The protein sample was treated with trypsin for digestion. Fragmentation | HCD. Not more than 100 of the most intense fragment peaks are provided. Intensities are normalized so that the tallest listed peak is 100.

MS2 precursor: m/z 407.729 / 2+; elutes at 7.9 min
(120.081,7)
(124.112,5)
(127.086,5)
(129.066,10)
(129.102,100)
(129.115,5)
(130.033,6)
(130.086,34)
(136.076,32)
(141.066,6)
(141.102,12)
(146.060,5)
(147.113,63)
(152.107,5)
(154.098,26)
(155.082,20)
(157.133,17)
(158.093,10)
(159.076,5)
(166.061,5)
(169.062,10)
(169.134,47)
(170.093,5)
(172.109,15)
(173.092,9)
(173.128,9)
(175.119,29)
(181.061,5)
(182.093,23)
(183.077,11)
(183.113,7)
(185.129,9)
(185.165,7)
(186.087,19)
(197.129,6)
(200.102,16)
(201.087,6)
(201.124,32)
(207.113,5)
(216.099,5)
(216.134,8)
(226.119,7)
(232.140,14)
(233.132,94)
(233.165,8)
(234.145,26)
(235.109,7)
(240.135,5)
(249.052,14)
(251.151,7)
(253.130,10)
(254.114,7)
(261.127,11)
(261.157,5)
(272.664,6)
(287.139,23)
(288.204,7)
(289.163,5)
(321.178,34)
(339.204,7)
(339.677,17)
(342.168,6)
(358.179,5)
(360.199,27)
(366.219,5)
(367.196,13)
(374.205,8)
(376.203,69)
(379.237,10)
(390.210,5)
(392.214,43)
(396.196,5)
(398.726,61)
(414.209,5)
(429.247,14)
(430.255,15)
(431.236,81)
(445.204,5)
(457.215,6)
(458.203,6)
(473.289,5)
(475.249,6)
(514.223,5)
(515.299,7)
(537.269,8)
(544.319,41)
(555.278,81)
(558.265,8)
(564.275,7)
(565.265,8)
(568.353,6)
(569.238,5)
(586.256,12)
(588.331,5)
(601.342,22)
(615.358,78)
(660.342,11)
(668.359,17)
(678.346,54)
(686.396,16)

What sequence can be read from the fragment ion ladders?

A precursor at m/z 407.729 with charge 2+ means a neutral mass of 813.443 Da.

The y ions, taken from the C-terminus, build up from water plus a proton (19.018):
y1 175.119: +156.101 = R
y2 232.140: +57.021 = G
y3 360.199: +128.059 = Q
y4 431.236: +71.037 = A
y5 544.319: +113.083 = L/I
y6 615.358: +71.039 = A
y7 686.396: +71.038 = A
From: last y ion; to: whole peptide (MH+); difference: 128.05 = Q

The match is QAALAQGR (calculated mass 813.446 Da). Telling L from I takes more than these masses.

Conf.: 99%
Fragment assignments: 129.115 [R immonium]; 158.093 [y(1)-NH3]; 172.109 [a(2)]; 175.119 [y(1)]; 182.093 [b(2)-H2O]; 183.077 [b(2)-NH3]; 200.102 [b(2)]; 232.140 [y(2)]; 253.130 [b(3)-H2O]; 254.114 [b(3)-NH3]; 272.664 [y(5) 2+]; 360.199 [y(3)]; 367.196 [b(4)-NH3]; 398.726 [prec-H2O 2+]; 414.209 [y(4)-NH3]; 431.236 [y(4)]; 544.319 [y(5)]; 615.358 [y(6)]; 686.396 [y(7)]